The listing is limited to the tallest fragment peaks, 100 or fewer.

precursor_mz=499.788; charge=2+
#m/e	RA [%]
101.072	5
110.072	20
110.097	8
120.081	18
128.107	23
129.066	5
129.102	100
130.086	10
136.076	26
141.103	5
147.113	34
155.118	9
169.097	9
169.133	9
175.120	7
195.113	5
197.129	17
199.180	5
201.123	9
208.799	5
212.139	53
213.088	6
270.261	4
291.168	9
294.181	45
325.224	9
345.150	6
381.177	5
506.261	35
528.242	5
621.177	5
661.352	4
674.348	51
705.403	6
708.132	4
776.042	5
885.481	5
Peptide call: (+26.02)-IGKPAPDFK - 0.70
Neutral mass: 997.561 Da
Fragment assignments:
m/z 129.102: y1-H2O
m/z 674.348: y6
m/z 294.181: y2
m/z 506.261: y4
m/z 147.113: y1
m/z 120.081: F immonium
m/z 197.129: b2
m/z 130.086: y1-NH3
m/z 325.224: b3
m/z 169.133: a2
m/z 381.177: int. PAPD
m/z 528.242: int. PAPDF

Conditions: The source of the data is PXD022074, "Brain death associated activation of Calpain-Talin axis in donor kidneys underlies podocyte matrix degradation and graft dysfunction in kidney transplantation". Species: Homo sapiens. Experimental condition: run type: fraction series; material: kidney cortex biopsy, pooled; fraction: gel slice 20. Peptides were generated by digestion with trypsin. Spectra were acquired on Q Exactive HF.